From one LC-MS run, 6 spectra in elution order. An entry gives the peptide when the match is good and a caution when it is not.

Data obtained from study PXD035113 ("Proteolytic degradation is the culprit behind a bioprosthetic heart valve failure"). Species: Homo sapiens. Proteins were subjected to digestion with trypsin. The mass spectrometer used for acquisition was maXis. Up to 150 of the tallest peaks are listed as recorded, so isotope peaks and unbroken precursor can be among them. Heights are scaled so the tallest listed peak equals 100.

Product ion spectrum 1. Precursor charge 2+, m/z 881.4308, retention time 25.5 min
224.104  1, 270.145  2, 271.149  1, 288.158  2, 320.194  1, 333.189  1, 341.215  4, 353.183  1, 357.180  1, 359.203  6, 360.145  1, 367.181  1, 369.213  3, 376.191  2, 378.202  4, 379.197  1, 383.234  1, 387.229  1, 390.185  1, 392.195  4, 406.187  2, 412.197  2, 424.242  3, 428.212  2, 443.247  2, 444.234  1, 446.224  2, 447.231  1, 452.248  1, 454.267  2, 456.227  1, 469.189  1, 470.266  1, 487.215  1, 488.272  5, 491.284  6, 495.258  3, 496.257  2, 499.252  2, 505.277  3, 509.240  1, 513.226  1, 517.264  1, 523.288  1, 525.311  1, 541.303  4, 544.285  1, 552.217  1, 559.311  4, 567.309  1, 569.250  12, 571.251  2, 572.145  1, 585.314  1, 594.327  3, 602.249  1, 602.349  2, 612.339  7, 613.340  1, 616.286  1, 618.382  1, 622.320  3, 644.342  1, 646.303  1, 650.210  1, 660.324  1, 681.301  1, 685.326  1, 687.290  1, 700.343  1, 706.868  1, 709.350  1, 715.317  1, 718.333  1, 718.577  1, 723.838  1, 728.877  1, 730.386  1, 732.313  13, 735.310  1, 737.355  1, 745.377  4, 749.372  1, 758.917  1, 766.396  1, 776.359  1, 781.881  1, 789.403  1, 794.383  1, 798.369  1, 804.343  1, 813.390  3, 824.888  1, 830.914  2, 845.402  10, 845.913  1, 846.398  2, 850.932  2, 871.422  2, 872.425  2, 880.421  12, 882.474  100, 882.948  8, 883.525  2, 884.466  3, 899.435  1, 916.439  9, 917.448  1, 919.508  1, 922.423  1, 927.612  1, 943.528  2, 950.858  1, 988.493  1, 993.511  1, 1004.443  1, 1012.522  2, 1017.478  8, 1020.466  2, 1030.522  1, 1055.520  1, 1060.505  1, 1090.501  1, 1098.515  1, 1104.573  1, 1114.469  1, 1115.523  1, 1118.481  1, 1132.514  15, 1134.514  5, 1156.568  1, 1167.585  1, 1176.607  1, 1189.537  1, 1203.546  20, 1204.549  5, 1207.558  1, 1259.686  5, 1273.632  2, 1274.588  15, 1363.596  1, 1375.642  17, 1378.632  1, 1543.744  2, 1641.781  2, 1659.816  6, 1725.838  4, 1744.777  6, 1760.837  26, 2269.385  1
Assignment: no confident match

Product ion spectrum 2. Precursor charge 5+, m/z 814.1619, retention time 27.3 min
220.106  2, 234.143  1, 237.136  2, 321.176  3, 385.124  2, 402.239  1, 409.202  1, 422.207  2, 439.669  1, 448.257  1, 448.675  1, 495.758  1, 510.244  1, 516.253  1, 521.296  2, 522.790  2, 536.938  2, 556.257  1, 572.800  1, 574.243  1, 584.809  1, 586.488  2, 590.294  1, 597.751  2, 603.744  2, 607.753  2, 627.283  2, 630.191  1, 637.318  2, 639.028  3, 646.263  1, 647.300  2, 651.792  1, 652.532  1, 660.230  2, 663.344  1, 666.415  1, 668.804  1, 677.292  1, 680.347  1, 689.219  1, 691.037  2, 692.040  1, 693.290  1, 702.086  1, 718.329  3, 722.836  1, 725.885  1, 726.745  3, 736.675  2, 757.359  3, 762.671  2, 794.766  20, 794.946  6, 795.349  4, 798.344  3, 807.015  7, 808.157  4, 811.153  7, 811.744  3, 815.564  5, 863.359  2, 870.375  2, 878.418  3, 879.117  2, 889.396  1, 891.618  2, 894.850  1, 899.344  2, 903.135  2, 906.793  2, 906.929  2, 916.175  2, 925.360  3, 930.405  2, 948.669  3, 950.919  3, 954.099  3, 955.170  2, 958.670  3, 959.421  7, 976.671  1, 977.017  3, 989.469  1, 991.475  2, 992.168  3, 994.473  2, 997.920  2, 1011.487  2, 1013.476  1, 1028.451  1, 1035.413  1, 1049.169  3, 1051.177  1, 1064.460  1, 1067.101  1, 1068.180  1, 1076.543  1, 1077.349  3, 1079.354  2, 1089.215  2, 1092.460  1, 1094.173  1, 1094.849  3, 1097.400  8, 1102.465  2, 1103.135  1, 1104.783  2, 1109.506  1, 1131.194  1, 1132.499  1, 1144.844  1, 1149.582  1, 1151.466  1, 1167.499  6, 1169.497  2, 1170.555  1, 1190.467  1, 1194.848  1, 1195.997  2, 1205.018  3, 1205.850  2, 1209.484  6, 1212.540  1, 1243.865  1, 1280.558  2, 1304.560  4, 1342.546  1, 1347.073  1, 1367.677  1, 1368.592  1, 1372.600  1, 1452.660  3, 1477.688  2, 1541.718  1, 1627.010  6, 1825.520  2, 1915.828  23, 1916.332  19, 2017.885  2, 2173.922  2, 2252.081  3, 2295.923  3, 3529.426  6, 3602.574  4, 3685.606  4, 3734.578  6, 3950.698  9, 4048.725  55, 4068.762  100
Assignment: VHTEC[Carbamidomethyl]C[Carbamidomethyl]HGDLLEC[Carbamidomethyl]ADDRADLAK[Carbamidomethyl]YIC[Carbamidomethyl]ENQDSISSK (long shot, 25%); or VHTEC[Carbamidomethyl]C[Carbamidomethyl]HGDLLEC[Carbamidomethyl]ADD[Carbamidomethyl]RADLAKYIC[Carbamidomethyl]ENQDSISSK (long shot, 5%); or VHTEC[Carbamidomethyl]C[Carbamidomethyl]HGDLLEC[Carbamidomethyl]ADDRAD[Carbamidomethyl]LAKYIC[Carbamidomethyl]ENQDSISSK (long shot, 5%)
The fragments leave the site open.
Identified fragments (best match):
ion	m/z
y32²⁺	1915.828
y32²⁺ 13C	1916.332
y33-NH3	3950.698
y10	1167.499
b29-NH3	3529.426
b10	1209.484
b11-H2O	1304.560
y3	321.176
y19-H2O	2252.081
y19³⁺	757.359
y8	878.418
y15²⁺	906.929
y11	1280.558
y25-NH3²⁺	1477.688
y5	521.296
y17-NH3²⁺	991.475
b15²⁺	899.344
b2	237.136
y31³⁺	1243.865
y9-H2O	989.469
y2	234.143
y28³⁺	1094.173

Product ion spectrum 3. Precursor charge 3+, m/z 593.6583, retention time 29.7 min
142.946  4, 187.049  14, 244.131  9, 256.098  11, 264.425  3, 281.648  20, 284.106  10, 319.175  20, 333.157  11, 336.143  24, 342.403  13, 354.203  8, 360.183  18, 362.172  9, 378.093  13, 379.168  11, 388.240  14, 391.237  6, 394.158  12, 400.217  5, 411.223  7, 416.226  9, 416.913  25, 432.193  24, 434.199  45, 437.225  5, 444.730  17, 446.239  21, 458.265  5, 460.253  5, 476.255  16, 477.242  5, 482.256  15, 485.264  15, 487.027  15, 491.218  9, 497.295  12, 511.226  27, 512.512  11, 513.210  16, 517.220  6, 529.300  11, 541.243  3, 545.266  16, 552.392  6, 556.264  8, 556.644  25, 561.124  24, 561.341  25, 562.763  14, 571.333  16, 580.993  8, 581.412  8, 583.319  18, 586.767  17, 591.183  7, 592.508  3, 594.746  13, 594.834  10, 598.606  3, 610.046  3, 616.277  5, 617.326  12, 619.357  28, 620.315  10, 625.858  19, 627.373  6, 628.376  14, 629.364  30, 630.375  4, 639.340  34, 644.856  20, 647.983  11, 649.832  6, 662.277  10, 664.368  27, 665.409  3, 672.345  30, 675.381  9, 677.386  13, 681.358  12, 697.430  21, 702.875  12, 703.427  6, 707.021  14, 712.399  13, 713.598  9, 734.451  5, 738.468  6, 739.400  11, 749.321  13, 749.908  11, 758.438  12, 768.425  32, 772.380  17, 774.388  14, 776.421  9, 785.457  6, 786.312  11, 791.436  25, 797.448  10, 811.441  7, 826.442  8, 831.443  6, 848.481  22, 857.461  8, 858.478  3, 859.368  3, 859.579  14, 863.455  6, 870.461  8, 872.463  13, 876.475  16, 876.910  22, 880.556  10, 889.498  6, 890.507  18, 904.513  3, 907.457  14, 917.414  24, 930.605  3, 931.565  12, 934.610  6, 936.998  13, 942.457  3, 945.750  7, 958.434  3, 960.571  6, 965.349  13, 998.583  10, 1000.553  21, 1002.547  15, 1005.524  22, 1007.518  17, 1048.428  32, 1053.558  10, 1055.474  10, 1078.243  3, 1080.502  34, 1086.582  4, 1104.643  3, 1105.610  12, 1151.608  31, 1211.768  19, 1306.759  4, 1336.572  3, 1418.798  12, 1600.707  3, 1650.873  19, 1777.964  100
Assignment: GVLFYGPPGC[Carbamidomethyl]GKTLLAK as its M+1 isotope (toss-up, 50%)
Identified fragments:
ion	m/z
precursor	1777.964
y8	890.507
y11²⁺	571.333
y13²⁺	681.358
b9-H2O	870.461
y15²⁺	811.441
b8	831.443

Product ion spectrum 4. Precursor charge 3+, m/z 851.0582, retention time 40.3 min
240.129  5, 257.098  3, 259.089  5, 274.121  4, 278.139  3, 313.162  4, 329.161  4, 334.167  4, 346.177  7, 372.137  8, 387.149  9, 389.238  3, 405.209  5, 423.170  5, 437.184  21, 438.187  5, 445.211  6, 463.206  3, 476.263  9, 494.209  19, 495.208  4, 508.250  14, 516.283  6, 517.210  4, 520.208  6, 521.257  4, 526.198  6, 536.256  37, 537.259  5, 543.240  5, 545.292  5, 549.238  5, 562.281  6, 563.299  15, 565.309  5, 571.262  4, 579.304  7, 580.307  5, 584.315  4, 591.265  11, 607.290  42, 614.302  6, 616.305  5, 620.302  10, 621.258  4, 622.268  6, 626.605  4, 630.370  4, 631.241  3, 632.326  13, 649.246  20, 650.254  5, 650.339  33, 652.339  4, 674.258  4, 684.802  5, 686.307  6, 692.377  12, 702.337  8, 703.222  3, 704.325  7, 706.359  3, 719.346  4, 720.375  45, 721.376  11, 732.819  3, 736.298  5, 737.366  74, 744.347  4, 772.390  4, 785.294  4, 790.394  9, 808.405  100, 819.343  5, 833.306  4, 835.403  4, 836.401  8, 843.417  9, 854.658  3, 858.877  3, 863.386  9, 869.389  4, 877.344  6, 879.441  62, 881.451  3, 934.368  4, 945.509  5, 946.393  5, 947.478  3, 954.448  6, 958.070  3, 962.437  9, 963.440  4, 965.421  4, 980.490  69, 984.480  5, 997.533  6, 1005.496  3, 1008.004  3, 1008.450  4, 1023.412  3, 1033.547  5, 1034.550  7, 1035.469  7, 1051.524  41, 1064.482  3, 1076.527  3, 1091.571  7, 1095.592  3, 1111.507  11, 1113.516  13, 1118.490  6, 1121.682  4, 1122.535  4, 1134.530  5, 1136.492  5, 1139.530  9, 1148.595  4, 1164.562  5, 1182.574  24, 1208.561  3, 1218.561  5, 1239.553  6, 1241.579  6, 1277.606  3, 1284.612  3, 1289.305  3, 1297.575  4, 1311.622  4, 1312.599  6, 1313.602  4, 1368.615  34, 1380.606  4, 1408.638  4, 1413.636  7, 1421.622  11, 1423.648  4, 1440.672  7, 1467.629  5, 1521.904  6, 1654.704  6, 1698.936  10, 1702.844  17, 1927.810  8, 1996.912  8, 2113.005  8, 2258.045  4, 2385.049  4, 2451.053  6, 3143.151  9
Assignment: LC[Carbamidomethyl]YVALDFEQEMATAASSSSLEK as its M+1 isotope (likely, 75%); or LC[Carbamidomethyl]YVALDFEQ[Deamidated]EMATAASSSSLEK (long shot, 10%)
The extra dalton could be deamidation or an isotope peak.
Identified fragments (best match):
ion	m/z
y8	808.405
y7	737.366
y10	980.490
y9	879.441
b6	720.375
b5	607.290
y11	1051.524
b4	536.256
b11	1368.615
y6	650.339
y12	1182.574
b3	437.184
internal C[Carbamidomethyl]YVA	494.209
y5	563.299
y6-H2O	632.326
a6	692.377
b9	1111.507
b6 13C	721.376
y8-H2O	790.394
internal EQE	387.149
b7 13C	836.401
y19-H2O	1996.912
b10	1239.553
b14-NH3	1654.704
y12-H2O	1164.562
b3 13C	438.187
b4 13C	537.259
internal C[Carbamidomethyl]YV	423.170
y5-H2O	545.292
b7	835.403
y7-H2O	719.346
b2	274.121
y13	1311.622
internal C[Carbamidomethyl]YVA 13C	495.208
y3	389.238

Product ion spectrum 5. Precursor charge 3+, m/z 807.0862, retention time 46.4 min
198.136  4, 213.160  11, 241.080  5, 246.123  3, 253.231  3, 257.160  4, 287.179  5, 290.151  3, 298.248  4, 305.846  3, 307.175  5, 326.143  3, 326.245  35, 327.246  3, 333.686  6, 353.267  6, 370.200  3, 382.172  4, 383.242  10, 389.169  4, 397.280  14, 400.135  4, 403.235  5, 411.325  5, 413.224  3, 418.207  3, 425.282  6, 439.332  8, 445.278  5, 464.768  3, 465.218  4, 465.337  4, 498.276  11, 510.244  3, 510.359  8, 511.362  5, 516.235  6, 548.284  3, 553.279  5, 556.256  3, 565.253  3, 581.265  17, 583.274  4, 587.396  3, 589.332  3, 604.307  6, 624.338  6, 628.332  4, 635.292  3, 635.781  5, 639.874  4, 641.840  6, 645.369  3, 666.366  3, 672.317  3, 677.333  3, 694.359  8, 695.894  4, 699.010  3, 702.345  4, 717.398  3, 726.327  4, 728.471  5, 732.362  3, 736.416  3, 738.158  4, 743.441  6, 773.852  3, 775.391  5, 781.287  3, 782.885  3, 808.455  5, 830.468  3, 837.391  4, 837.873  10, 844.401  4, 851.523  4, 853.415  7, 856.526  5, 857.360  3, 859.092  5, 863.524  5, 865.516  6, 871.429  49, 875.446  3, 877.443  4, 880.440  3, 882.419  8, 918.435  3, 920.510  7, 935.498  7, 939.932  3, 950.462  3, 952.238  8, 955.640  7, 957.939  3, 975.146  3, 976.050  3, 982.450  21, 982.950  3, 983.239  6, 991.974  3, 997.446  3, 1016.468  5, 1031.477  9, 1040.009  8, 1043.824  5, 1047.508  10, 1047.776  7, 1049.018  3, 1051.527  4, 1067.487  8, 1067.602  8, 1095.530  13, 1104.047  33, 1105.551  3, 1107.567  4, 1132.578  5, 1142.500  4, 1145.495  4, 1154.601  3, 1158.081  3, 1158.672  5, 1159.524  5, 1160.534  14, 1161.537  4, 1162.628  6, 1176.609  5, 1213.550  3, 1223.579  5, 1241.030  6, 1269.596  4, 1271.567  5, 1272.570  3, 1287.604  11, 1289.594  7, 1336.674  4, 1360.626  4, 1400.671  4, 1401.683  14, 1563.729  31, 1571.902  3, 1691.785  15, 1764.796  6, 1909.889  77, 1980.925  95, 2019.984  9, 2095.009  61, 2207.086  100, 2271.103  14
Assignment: LVLIAFAQYLQQC[Carbamidomethyl]PFEDHVK (near certain, 99%)
Organism: Homo sapiens | Cleavage: one end was not made by the enzyme
Identified fragments:
ion	m/z
y18	2207.086
y16	1980.925
y15	1909.889
y7	871.429
b3	326.245
y18²⁺	1104.047
y12	1563.729
y16-NH3²⁺	982.450
y13	1691.785
internal VLIA	397.280
y18-NH3²⁺	1095.530
b2	213.160
y4	498.276
y10	1287.604
y13-NH3²⁺	837.873
y17²⁺	1047.508
y3	383.242
b17-NH3	2019.984
y8	1031.477
b5	510.359
b4	439.332
y7-H2O	853.415
y8²⁺	516.235
y9	1159.524
y10-NH3²⁺	635.781
b7	728.471
b8	856.526
internal IAFA	403.235
b5 13C	511.362
internal LIAF	445.278
y11	1400.671
y9-NH3	1142.500
y13-H2O²⁺	837.391
a3	298.248
b3 13C	327.246
internal AFA	290.151
y12-NH3²⁺	773.852
y10-H2O²⁺	635.292
y16-NH3²⁺ 13C	982.950
internal AFAQ	418.207

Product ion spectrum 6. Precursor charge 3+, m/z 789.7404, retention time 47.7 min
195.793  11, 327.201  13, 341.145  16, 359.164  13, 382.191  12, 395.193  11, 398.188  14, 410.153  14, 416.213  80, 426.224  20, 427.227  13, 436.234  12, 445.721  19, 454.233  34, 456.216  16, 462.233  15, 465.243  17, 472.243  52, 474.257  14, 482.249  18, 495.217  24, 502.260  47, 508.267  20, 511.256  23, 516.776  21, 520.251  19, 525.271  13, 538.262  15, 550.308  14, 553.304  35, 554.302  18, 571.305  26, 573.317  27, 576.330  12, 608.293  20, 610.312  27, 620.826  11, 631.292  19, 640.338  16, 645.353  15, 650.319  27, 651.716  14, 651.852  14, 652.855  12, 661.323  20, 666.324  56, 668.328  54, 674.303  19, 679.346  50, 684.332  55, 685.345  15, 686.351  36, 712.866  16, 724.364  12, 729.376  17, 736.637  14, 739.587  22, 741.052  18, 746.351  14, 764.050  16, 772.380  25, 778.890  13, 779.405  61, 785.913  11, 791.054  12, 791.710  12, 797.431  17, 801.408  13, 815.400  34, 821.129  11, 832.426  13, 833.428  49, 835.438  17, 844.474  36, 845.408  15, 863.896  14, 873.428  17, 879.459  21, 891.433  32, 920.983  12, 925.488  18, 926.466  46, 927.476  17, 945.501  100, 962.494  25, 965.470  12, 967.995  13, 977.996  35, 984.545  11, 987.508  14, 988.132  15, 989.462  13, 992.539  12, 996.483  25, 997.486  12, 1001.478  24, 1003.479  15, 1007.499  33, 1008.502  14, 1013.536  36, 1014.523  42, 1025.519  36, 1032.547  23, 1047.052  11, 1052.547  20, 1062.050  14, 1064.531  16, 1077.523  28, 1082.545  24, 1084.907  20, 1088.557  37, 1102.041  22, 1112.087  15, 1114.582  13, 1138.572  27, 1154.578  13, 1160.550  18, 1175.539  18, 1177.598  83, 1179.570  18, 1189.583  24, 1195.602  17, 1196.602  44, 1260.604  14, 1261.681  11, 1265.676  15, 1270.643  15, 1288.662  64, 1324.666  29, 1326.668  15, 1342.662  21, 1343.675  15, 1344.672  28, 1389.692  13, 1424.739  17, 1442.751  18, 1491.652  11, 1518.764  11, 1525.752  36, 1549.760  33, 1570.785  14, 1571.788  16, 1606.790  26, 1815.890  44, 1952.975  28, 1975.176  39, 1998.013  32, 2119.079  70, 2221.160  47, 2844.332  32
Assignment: AGTELVNFLSYFVELGT[Dehydrated]QPATQ (likely, 80%)
Identified fragments:
ion	m/z
b9	945.501
b11-H2O	1177.598
y4	416.213
y8-H2O	779.405
y7-H2O	666.324
y7	684.332
b7-NH3	668.328
b5	472.243
b21	2221.160
y9	926.466
b10-H2O	1014.523
y10	1025.519
b6-H2O	553.304
b8-NH3	815.400
b5-H2O	454.233
y10-H2O	1007.499
b12-H2O	1324.666
b6	571.305
b10	1032.547
internal FLSY	511.256
b12	1342.662
b6-H2O 13C	554.302
y8	797.431
y9 13C	927.476
b13-NH3	1424.739
b11	1195.602
b4-H2O	341.145
b14 13C	1571.788
b7	685.345
b12 13C	1343.675
internal NFLS	462.233
y10-H2O 13C	1008.502
b14	1570.785
internal LVN	327.201
b8	832.426
y11-H2O	1154.578
y14-NH3	1518.764